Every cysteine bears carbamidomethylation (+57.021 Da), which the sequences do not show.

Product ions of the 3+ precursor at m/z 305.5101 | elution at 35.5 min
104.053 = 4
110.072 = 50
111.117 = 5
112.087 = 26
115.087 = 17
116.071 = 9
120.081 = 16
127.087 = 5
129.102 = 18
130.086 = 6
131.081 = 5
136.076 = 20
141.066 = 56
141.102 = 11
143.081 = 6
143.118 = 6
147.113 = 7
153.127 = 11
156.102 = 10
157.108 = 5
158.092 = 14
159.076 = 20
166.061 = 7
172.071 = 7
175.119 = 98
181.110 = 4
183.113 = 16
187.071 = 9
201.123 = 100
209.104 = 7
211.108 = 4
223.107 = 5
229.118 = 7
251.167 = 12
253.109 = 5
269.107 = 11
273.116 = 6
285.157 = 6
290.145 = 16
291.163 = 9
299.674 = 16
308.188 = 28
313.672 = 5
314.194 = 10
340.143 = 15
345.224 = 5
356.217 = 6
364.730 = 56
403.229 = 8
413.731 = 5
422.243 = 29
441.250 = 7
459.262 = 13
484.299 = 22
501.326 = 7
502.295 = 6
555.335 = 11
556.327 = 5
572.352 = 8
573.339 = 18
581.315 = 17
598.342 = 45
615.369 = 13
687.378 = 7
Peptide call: ADINGLRR [0.99]
Modified residues: none | Calculated monoisotopic mass: 913.5094 Da | Explained intensity: 42% | Backbone bonds with an ion: 5 of 7 | Observed mass: 913.508 Da | Peptide ends: one end was not made by the enzyme
Matched peaks:
104.053 = 4 = ?
110.072 = 50 = ?
111.117 = 5 = ?
112.087 = 26 = imm R-17
115.087 = 17 = ?
116.071 = 9 = ?
120.081 = 16 = ?
127.087 = 5 = ?
129.102 = 18 = ?
130.086 = 6 = ?
131.081 = 5 = ?
136.076 = 20 = ?
141.066 = 56 = ?
141.102 = 11 = ?
143.081 = 6 = ?
143.118 = 6 = ?
147.113 = 7 = ?
153.127 = 11 = ?
156.102 = 10 = ?
157.108 = 5 = y1-18
158.092 = 14 = y1-17
159.076 = 20 = a2
166.061 = 7 = ?
172.071 = 7 = ?
175.119 = 98 = y1
181.110 = 4 = ?
183.113 = 16 = ?
187.071 = 9 = b2
201.123 = 100 = ?
209.104 = 7 = ?
211.108 = 4 = ?
223.107 = 5 = ?
229.118 = 7 = ?
251.167 = 12 = y4^2+
253.109 = 5 = ?
269.107 = 11 = ?
273.116 = 6 = ?
285.157 = 6 = ING internal
290.145 = 16 = ?
291.163 = 9 = ?
299.674 = 16 = y5-17^2+
308.188 = 28 = y5^2+
313.672 = 5 = ?
314.194 = 10 = y2-17
340.143 = 15 = ?
345.224 = 5 = ?
356.217 = 6 = y6-17^2+
364.730 = 56 = y6^2+
403.229 = 8 = ?
413.731 = 5 = y7-17^2+
422.243 = 29 = y7^2+
441.250 = 7 = ?
459.262 = 13 = ?
484.299 = 22 = y4-17
501.326 = 7 = y4
502.295 = 6 = ?
555.335 = 11 = ?
556.327 = 5 = ?
572.352 = 8 = ?
573.339 = 18 = ?
581.315 = 17 = ?
598.342 = 45 = y5-17
615.369 = 13 = y5
687.378 = 7 = ?

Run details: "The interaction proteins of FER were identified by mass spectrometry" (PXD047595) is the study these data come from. The sample analysed here came from Arabidopsis thaliana. Enzyme: trypsin. Precursors were fragmented using HCD; instrument: Q Exactive Plus.